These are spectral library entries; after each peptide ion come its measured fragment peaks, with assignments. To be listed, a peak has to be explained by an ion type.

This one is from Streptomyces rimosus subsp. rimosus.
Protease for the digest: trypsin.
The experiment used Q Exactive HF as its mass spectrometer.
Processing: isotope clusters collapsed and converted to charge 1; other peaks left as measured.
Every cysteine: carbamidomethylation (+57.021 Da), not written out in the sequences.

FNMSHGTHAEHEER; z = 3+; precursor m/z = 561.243
{120.081, 100} (immonium F)
{167.093, 2} (HG-CO internal)
{175.119, 16} (y1)
{195.088, 5} (HG internal)
{218.098, 5} (NM-CO internal)
{225.099, 8} (SH internal)
{234.123, 5} (a2)
{245.093, 9} (b2-NH3)
{246.092, 3} (NM internal)
{262.119, 33} (b2)
{282.120, 2} (SHG internal)
{285.636, 5} (y4++)
{296.136, 4} (HGT internal)
{304.162, 20} (y2)
{385.675, 4} (y6++)
{413.162, 2} (MSHG internal)
{430.525, 3} (y11+++)
{433.204, 7} (y3)
{474.209, 3} (y12+++)
{504.732, 2} (y8++)
{524.235, 2} (y9-H2O++)
{570.264, 19} (y4)
{699.306, 14} (y5)
{701.800, 2} (y12-H2O++)
{702.295, 4} (y12-NH3++)
{770.341, 25} (y6)
{907.406, 22} (y7)
{1008.453, 7} (y8)
{1065.473, 44} (y9)
{1184.526, 7} (y10-H2O)
{1202.533, 40} (y10)
{1271.553, 9} (y11-H2O)
{1289.565, 39} (y11)
{1420.602, 28} (y12)
{1517.628, 7} (y13-NH3)
{1534.653, 23} (y13)
Estimated confidence: near certain